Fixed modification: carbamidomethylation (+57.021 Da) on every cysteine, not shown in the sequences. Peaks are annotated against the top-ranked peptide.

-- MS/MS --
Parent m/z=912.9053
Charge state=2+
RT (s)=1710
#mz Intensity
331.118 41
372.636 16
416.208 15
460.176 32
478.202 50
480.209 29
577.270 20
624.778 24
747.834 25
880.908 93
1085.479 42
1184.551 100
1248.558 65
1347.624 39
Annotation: y4 (480.209), y9 (1085.479), y10 +Y (1248.558), y10++ (624.778), y11 +V (1347.624), y12++ +F (747.834), b4 (478.202), b5 +V (577.270), y10-CH4SO (1184.551), b4-H2O (460.176), prec-CH4SO++ (880.908)
Possible identities:
1) DNTFVYM[Oxidation]CGLKGM[Oxidation]EK | 90%
Mods: oxidation on M7 and oxidation on M13 | Molecular formula: C77H121N19O26S3 | Calculated monoisotopic mass: 1823.7892 Da | Precursor mass error: +3.7 ppm | Explained intensity: 88% | Bonds covered: 5 of 14 | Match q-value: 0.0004 | Precursor neutral mass: 1823.796 Da | Residues whose order the peaks leave open: D1-T3, M7-K11, G12-K15

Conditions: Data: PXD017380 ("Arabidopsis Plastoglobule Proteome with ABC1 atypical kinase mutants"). The sample comes from Arabidopsis thaliana. Conditions of this sample: strain: Col-0; time: 2.5 weeks growth; medium: soil, 16 hour photoperiod. Enzyme used for proteolysis: trypsin. Spectrometer: Q Exactive.